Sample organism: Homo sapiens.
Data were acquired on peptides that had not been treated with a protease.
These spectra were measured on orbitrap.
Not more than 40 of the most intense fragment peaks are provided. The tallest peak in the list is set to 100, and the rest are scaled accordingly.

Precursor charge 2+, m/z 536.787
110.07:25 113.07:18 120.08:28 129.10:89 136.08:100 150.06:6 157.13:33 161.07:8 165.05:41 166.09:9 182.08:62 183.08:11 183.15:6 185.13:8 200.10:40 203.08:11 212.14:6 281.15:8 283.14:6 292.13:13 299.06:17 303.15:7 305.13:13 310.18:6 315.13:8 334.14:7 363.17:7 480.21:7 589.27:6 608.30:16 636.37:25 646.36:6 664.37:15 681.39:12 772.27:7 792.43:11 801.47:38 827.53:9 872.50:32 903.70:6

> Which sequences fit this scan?
ALKTSYQVY
Confidence in the match: firm

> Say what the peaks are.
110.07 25 ?
113.07 18 ?
120.08 28 ?
129.10 89 ?
136.08 100 imm. Y
150.06 6 ?
157.13 33 a2+
161.07 8 ?
165.05 41 ?
166.09 9 ?
182.08 62 y1+
183.08 11 ?
183.15 6 ?
185.13 8 b2+
200.10 40 ?
203.08 11 ?
212.14 6 ?
281.15 8 y2+
283.14 6 ?
292.13 13 ?
299.06 17 ?
303.15 7 ?
305.13 13 ?
310.18 6 ?
315.13 8 ?
334.14 7 ?
363.17 7 ?
480.21 7 internal-TSYQ
589.27 6 ?
608.30 16 ?
636.37 25 a6+
646.36 6 b6-H2O+
664.37 15 b6+
681.39 12 ?
772.27 7 ?
792.43 11 b7+
801.47 38 ?
827.53 9 ?
872.50 32 ?
903.70 6 ?

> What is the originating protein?
Scavenger receptor cysteine-rich type 1 protein M130 (CD163, Q86VB7), residues 419 to 427.

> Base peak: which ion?
m/z 136.08 = imm. Y; the immonium ion of tyrosine.

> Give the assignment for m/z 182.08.
m/z: 182.08 | Ion: y1+ | Description: the last residue (Y), charge 1+

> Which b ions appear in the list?
b2, b6 and b7.